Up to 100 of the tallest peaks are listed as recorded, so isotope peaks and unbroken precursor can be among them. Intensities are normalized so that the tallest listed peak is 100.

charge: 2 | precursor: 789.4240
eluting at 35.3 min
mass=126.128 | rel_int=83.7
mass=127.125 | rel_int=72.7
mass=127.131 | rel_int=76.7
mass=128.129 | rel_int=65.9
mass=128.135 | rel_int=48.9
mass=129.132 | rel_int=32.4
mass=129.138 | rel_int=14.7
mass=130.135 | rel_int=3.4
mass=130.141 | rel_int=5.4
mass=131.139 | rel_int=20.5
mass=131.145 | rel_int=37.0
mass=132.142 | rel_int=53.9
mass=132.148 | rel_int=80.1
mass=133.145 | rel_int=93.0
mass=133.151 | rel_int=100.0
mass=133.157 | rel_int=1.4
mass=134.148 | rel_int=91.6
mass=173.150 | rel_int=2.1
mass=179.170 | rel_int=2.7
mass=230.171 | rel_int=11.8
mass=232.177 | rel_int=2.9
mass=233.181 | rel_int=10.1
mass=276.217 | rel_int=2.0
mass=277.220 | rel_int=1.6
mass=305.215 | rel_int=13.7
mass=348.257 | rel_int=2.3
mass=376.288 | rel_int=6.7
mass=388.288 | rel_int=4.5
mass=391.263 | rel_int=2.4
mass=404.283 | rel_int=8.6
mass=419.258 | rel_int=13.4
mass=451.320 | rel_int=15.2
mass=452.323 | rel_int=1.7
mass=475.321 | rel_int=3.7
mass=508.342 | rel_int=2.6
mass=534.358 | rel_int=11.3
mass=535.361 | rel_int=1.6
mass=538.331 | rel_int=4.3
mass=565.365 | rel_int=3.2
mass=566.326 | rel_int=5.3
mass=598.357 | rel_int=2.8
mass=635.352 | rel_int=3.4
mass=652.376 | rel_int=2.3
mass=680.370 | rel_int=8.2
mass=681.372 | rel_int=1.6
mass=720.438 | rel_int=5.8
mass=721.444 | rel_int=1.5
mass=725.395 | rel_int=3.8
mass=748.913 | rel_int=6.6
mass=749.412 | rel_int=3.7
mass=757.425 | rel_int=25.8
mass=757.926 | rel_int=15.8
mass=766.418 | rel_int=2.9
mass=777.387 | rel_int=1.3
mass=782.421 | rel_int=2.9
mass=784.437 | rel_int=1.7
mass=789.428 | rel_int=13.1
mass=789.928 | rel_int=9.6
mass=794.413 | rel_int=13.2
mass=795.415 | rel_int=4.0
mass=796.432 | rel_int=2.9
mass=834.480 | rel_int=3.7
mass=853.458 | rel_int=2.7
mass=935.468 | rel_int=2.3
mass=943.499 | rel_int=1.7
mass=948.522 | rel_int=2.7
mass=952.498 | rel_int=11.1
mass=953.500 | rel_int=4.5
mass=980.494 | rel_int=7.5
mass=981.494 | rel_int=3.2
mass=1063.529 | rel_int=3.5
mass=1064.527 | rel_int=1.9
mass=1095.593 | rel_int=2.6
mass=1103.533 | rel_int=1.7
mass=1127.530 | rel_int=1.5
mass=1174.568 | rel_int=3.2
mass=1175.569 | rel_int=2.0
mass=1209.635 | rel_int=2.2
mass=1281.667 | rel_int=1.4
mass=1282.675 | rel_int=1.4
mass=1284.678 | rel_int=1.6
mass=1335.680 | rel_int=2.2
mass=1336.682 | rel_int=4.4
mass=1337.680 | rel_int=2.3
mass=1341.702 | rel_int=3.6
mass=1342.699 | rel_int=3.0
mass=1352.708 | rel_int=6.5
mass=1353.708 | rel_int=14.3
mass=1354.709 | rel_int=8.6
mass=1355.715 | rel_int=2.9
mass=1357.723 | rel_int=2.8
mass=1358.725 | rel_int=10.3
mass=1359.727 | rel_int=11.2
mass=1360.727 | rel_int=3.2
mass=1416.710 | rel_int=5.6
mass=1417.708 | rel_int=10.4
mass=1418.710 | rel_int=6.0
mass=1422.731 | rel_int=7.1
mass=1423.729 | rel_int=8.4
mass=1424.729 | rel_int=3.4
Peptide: (tmtpro)-VAC(cam)FAC(cam)GGK(tmtpro) [0.99]
Formula: C56[13C]14H114N14[15N]4O18S2
Error: -1.0 ppm
Matched intensity: 74%
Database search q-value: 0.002
Order taken from the database: none
Assigned peaks: 126.128 (reporter), 127.125 (reporter), 127.131 (reporter), 128.129 (reporter), 128.135 (reporter), 129.132 (reporter), 129.138 (reporter), 130.135 (reporter), 130.141 (reporter), 131.139 (reporter), 131.145 (reporter), 132.142 (reporter), 132.148 (reporter), 133.145 (reporter), 133.151 (reporter), 133.157 (reporter), 134.148 (reporter), 305.215 (whole tag), 376.288 (a1), 404.283 (b1), 451.320 (y1), 452.323 (y1 iso1), 475.321 (b2), 508.342 (y2), 565.365 (y3), 635.352 (b3), 725.395 (y4), 782.421 (b4), 789.428 (p++), 789.928 (p++ iso1), 796.432 (y5), 853.458 (b5), 943.499 (y6), 1103.533 (y7), 1127.530 (b8), 1174.568 (y8), 1175.569 (y8 iso1)

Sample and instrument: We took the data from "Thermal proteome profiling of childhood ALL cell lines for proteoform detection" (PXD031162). The sample was prepared from Homo sapiens. Sample conditions: material: cells; health: childhood B cell precursor acute lymphoblastic leukemia; extract: soluble protein after heat treatment; fraction: 56. The peptides result from digestion with trypsin. These are HCD spectra acquired on Q Exactive HF.